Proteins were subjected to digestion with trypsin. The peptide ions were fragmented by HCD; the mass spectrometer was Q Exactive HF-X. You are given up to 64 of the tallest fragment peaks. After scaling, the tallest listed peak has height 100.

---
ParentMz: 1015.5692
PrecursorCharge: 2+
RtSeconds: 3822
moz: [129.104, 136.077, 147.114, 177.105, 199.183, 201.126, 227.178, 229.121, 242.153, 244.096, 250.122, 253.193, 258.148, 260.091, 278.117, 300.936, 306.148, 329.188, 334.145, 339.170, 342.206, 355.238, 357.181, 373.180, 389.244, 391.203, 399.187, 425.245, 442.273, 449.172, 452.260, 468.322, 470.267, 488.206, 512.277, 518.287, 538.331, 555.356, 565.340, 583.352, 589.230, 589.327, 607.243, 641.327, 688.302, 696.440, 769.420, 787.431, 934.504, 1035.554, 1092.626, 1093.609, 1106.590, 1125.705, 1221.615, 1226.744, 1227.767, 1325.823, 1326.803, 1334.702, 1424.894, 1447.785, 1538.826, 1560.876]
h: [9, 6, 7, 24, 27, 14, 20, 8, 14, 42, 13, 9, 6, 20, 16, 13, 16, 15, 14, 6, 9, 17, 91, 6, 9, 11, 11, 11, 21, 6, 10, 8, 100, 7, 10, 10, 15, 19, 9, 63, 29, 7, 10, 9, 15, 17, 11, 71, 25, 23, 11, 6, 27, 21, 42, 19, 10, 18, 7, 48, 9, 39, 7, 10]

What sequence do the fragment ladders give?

Converting the precursor at m/z 1015.5692 (2+) to neutral mass gives 2029.124 Da.

From a start of water plus a proton (19.018), the y ions read from the C-terminal end:
y1 147.114: +128.096 = K
y3 389.244: +242.130 = maybe E + L/I, or K + N; order not shown
y4 518.287: +129.043 = E
y5 589.327: +71.040 = A
y7 787.431: +198.104 = maybe P + T; order not shown
y8 934.504: +147.073 = F
y9 1035.554: +101.050 = T
y10 1106.590: +71.036 = A
y11 1221.615: +115.025 = D
y12 1334.702: +113.087 = L/I
y13 1447.785: +113.083 = L/I
y14 1560.876: +113.091 = L/I
Subtract the last y ion from the whole peptide (MH+): 469.26 = a gap, left open

b series, N-terminal residue first, counted from a proton (1.007):
b2 227.178: +226.171 = possibly L/I + L/I
b3 342.206: +115.028 = D
b? 470.267: +128.061 = maybe Q, or A + G; order not shown
b? 583.352: +113.085 = L/I
b? 696.440: +113.088 = L/I

What the steps support is [226.171 Da]D[128.061 Da]LLLDATF[198.104 Da]AE[242.130 Da]K; they leave the rest open. Any L could be I.

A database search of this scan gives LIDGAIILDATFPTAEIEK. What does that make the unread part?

LI accounts for the 226.171 gap (calc. 226.168).
GA accounts for the 128.061 gap (calc. 128.059).
PT accounts for the 198.104 gap (calc. 198.100).
IE accounts for the 242.130 gap (calc. 242.127).
Total: 2029.098 Da calculated, 2029.124 Da from the precursor.

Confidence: 0.99
Fragment ions: 129.10 -> y1-H2O | 147.11 -> y1 | 199.18 -> a2 | 201.13 -> internal ID-CO | 227.18 -> b2 | 229.12 -> internal ID | 242.15 -> internal GAI | 244.10 -> internal DGA | 258.15 -> y2-H2O | 342.21 -> b3 | 355.24 -> internal GAII | 357.18 -> internal IDGA | 389.24 -> y3 | 442.27 -> a5 | 452.26 -> b5-H2O | 470.27 -> b5 | 512.28 -> internal PTAEI | 518.29 -> y4 | 555.36 -> a6 | 565.34 -> b6-H2O | 583.35 -> b6 | 589.33 -> y5 | 641.33 -> internal PTAEIE | 696.44 -> b7 | 769.42 -> y7-H2O | 787.43 -> y7 | 934.50 -> y8 | 1035.55 -> y9 | 1106.59 -> y10 | 1221.62 -> y11 | 1334.70 -> y12 | 1447.79 -> y13 | 1560.88 -> y14